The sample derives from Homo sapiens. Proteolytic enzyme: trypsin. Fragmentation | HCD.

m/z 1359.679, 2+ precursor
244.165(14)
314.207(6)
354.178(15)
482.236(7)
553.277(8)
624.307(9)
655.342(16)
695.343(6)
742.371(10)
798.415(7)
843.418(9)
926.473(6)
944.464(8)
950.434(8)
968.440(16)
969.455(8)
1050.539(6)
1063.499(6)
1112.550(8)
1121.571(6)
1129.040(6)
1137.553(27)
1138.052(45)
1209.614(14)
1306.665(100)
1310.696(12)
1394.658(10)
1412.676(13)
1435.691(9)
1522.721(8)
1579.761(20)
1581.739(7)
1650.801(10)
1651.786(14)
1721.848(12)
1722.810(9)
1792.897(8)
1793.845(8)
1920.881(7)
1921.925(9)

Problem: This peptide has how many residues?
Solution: The peptide has 29 residues.

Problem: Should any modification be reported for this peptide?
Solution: None.

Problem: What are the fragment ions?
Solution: 1306.665 is y13, 1138.052 is y25++ 13C, 1137.553 is y25++, 1579.761 is y16, 655.342 is y6, 354.178 is internal PGAQ, 1209.614 is y12, 244.165 is y2, 1412.676 is b16, 1721.848 is y18, 1650.801 is y17, 1394.658 is b16-H2O, 742.371 is y7, 1435.691 is y14, 843.418 is y8, 944.464 is y9, 1792.897 is y19, 1522.721 is y15, 1112.550 is y11, 798.415 is b8, 482.236 is internal PGAQGA, 1121.571 is b13-H2O, 926.473 is b10, 1129.040 is y25-NH3++, 314.207 is b3, 1050.539 is b12-H2O

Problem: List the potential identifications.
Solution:
- LLSMPGAQGAAAAGSEPPPATTSPEGQPK - 0.99

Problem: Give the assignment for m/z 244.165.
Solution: Assignment for m/z 244.165: y2, i.e. the last 2 residues (PK), charge 1+.